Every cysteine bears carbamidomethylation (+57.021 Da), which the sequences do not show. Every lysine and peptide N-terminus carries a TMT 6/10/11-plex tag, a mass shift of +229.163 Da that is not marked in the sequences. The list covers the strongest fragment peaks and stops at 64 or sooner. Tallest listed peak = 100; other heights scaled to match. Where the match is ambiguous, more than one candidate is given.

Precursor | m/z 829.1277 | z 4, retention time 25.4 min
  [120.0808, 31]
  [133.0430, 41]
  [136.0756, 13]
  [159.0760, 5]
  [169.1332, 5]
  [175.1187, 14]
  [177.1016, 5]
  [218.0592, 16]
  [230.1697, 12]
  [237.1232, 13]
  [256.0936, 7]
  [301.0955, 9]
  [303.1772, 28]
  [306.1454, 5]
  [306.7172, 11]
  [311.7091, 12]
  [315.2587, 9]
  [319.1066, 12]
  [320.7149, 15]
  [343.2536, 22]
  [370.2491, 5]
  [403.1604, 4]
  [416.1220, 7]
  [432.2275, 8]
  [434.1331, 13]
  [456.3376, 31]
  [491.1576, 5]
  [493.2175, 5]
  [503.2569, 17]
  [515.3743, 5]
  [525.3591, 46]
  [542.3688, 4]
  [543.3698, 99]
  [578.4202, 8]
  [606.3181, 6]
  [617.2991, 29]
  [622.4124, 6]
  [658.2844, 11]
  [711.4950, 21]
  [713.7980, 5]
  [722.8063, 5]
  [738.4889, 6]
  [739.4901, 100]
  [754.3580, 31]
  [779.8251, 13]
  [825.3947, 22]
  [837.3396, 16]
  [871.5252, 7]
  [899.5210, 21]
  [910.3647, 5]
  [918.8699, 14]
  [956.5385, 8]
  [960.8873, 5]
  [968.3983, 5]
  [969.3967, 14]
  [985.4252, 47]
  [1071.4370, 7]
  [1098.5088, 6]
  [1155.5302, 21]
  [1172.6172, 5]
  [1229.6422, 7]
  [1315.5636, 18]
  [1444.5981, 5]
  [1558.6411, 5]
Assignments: y1 at 175.1187, y2 at 303.1772, y4 at 503.2569, y5 at 617.2991, y6 at 754.3580, y7 at 825.3947, y8 at 985.4252, y8++ at 493.2175, y9 at 1098.5088, y10 at 1155.5302, y11 at 1315.5636, y11++ at 658.2844, y12 at 1444.5981, y12++ at 722.8063, y13 at 1558.6411, y13++ at 779.8251, y14++ at 837.3396, y15++ at 918.8699, y16++ at 969.3967, y18++ at 1071.4370, b1 at 343.2536, b2 at 456.3376, b3 at 543.3698, b5 at 739.4901, b6 at 899.5210, b7 at 956.5385, b9 at 1172.6172, b10 at 1229.6422, y8-NH3 at 968.3983, y12-H2O++ at 713.7980, y15-NH3++ at 910.3647, y16-NH3++ at 960.8873, b3-H2O at 525.3591, b4-H2O at 622.4124, a1 at 315.2587, a3 at 515.3743, a5 at 711.4950, a6 at 871.5252, GT internal at 159.0760, CG internal at 218.0592, CGT-H2O internal at 301.0955, GFT internal at 306.1454, CGT internal at 319.1066, CGTD internal at 434.1331, imm(F) at 120.0808, imm(C(cam)) at 133.0430, imm(Y) at 136.0756, cleaved tag at 230.1697
Top candidate: ILSPVCGTDGFTYDNECGICAHNAEQR
How sure: 0.99
Modifications: only the fixed ones
Molecular formula: C135[13C]4H214N39[15N]O48S3
Calculated monoisotopic mass: 3312.4801 Da
Bonds covered: 23 of 26
Source protein: Ovoinhibitor (SPINK5, P10184)
Species: Gallus gallus
Order not fixed by the main ion series: P4-V5, T8-D9, A24-E25

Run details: Material from Gallus gallus was analysed. Experimental condition: strain: specific-pathogen-free chicken; material: bursa of Fabricius; fraction: 8. The protein sample was treated with trypsin for digestion. Measured on Q Exactive Plus (HCD).